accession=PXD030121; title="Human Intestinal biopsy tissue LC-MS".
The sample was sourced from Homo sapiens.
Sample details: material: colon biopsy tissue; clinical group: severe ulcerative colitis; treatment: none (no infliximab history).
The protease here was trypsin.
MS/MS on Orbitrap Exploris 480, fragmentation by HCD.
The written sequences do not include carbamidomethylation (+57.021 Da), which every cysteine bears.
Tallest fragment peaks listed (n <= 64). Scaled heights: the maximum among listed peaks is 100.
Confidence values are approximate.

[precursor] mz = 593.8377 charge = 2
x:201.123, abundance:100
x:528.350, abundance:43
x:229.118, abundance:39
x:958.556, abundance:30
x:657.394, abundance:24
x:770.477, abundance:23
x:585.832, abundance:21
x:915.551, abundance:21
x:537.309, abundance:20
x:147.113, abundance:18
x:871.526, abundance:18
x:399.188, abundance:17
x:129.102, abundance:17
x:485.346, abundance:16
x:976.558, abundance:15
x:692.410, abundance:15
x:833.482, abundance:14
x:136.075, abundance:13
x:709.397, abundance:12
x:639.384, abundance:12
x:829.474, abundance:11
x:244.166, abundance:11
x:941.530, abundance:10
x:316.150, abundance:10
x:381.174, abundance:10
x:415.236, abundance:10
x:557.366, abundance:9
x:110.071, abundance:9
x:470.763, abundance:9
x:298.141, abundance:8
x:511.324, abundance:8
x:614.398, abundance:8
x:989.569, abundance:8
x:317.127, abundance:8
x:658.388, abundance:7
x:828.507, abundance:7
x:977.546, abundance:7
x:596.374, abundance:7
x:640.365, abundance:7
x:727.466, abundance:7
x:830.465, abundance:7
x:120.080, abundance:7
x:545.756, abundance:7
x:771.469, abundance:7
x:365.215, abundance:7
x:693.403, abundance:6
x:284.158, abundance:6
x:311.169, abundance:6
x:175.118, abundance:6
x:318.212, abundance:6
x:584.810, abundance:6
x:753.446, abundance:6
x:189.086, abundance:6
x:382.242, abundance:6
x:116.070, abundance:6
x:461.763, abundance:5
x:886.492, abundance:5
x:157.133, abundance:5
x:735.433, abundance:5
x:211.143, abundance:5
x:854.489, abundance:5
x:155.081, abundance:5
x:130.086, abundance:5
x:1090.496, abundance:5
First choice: DLSTIEPLK(+43.01)K
Reliability: fair, 65%
Next best: DISTLEPLK(+43.01)K (speculative, 20%)
Precursor neutral mass: 1185.661 Da
Peak identities under the best match:
x:201.123, abundance:100, annotation:a2+
x:528.350, abundance:43, annotation:y4+
x:229.118, abundance:39, annotation:b2+
x:958.556, abundance:30, annotation:y8+
x:657.394, abundance:24, annotation:y5+
x:770.477, abundance:23, annotation:y6+
x:585.832, abundance:21, annotation:unassigned
x:915.551, abundance:21, annotation:unassigned
x:537.309, abundance:20, annotation:unassigned
x:147.113, abundance:18, annotation:y1+
x:871.526, abundance:18, annotation:y7+
x:399.188, abundance:17, annotation:b4-H2O+
x:129.102, abundance:17, annotation:y1-H2O+
x:485.346, abundance:16, annotation:unassigned
x:976.558, abundance:15, annotation:unassigned
x:692.410, abundance:15, annotation:unassigned
x:833.482, abundance:14, annotation:unassigned
x:136.075, abundance:13, annotation:unassigned
x:709.397, abundance:12, annotation:unassigned
x:639.384, abundance:12, annotation:y5-H2O+
x:829.474, abundance:11, annotation:unassigned
x:244.166, abundance:11, annotation:unassigned
x:941.530, abundance:10, annotation:y8-NH3+
x:316.150, abundance:10, annotation:b3+
x:381.174, abundance:10, annotation:unassigned
x:415.236, abundance:10, annotation:unassigned
x:557.366, abundance:9, annotation:unassigned
x:110.071, abundance:9, annotation:unassigned
x:470.763, abundance:9, annotation:unassigned
x:298.141, abundance:8, annotation:b3-H2O+
x:511.324, abundance:8, annotation:y4-NH3+
x:614.398, abundance:8, annotation:unassigned
x:989.569, abundance:8, annotation:unassigned
x:317.127, abundance:8, annotation:unassigned
x:658.388, abundance:7, annotation:unassigned
x:828.507, abundance:7, annotation:unassigned
x:977.546, abundance:7, annotation:unassigned
x:596.374, abundance:7, annotation:unassigned
x:640.365, abundance:7, annotation:y5-NH3+
x:727.466, abundance:7, annotation:unassigned
x:830.465, abundance:7, annotation:unassigned
x:120.080, abundance:7, annotation:unassigned
x:545.756, abundance:7, annotation:unassigned
x:771.469, abundance:7, annotation:unassigned
x:365.215, abundance:7, annotation:unassigned
x:693.403, abundance:6, annotation:unassigned
x:284.158, abundance:6, annotation:unassigned
x:311.169, abundance:6, annotation:unassigned
x:175.118, abundance:6, annotation:unassigned
x:318.212, abundance:6, annotation:y2+
x:584.810, abundance:6, annotation:unassigned
x:753.446, abundance:6, annotation:y6-NH3+
x:189.086, abundance:6, annotation:internal-ST
x:382.242, abundance:6, annotation:internal-PLK(+43.01)
x:116.070, abundance:6, annotation:unassigned
x:461.763, abundance:5, annotation:unassigned
x:886.492, abundance:5, annotation:unassigned
x:157.133, abundance:5, annotation:unassigned
x:735.433, abundance:5, annotation:unassigned
x:211.143, abundance:5, annotation:internal-PL
x:854.489, abundance:5, annotation:unassigned
x:155.081, abundance:5, annotation:unassigned
x:130.086, abundance:5, annotation:y1-NH3+
x:1090.496, abundance:5, annotation:unassigned